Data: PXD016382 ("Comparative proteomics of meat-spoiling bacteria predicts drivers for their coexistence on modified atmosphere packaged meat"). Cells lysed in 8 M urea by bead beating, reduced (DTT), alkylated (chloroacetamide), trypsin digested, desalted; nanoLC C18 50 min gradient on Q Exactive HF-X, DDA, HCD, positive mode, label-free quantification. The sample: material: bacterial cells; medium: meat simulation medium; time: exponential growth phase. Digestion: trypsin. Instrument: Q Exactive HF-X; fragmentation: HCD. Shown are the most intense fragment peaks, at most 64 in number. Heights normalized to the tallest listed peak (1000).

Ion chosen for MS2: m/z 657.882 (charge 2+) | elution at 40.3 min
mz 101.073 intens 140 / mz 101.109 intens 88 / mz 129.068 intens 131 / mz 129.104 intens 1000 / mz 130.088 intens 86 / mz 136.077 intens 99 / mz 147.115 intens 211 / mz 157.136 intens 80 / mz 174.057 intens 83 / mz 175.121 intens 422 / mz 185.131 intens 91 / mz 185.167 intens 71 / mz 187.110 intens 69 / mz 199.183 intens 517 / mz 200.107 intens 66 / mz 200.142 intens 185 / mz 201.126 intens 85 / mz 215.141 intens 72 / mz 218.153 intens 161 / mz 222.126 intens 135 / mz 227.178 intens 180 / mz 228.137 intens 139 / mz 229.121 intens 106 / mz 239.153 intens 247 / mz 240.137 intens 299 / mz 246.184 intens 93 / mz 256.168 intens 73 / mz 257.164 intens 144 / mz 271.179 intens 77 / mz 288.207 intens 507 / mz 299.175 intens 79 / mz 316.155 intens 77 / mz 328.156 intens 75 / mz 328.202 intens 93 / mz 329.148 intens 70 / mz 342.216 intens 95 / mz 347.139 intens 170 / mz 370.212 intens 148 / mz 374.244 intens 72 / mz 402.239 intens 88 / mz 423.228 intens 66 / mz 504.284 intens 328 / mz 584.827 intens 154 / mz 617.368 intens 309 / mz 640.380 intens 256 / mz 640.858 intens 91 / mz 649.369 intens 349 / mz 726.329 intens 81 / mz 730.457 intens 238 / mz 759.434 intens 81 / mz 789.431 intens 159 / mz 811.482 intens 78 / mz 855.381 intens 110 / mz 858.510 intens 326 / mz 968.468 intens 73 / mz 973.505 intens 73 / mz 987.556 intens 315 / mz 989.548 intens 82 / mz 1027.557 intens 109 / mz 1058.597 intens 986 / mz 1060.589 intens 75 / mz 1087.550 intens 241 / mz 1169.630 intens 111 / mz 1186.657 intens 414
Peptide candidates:
#1 KQAEQLISEIR	confident
Modified residues: none
Molecular formula: C56H99N17O19
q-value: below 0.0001
Precursor neutral mass: 1313.749 Da
Peak assignments:
101.07,imm. Q
101.11,a1
175.12,y1
199.18,int. LI-CO
200.11,int. QA
201.13,int. IS
227.18,int. LI
239.15,b2-H2O
240.14,b2-NH3
257.16,b2
271.18,y2-NH3
288.21,y2
328.20,b3
329.15,int. QAE
504.28,y4
584.83,y10-H2O²⁺
617.37,y5
649.37,precursor-NH3²⁺
730.46,y6
811.48,b7
858.51,y7
987.56,y8
1027.56,b9
1058.60,y9
1169.63,y10-NH3
1186.66,y10